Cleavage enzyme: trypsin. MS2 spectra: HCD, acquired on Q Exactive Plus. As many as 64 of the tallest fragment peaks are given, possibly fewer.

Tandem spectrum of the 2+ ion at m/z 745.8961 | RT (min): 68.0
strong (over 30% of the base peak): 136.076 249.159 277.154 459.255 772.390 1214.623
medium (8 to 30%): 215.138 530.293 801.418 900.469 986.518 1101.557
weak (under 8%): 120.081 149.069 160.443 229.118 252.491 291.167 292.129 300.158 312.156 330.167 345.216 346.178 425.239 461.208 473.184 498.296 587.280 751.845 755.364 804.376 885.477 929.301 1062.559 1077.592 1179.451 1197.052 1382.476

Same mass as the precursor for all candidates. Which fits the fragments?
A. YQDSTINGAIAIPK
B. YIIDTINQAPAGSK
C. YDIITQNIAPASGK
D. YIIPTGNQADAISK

It's B: YIIDTINQAPAGSK.

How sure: firm
What each peak is: a2 = 249.159; y5 = 459.255; b2 = 277.154; Y immonium = 136.076; y12 = 1214.623; y8 = 772.390; y11 = 1101.557; y10 = 986.518; y6 = 530.293; int. TI = 215.138; y9 = 885.477; int. IDT = 330.167; y3 = 291.167; y8-NH3 = 755.364; int. IDT-H2O = 312.156; int. ID = 229.118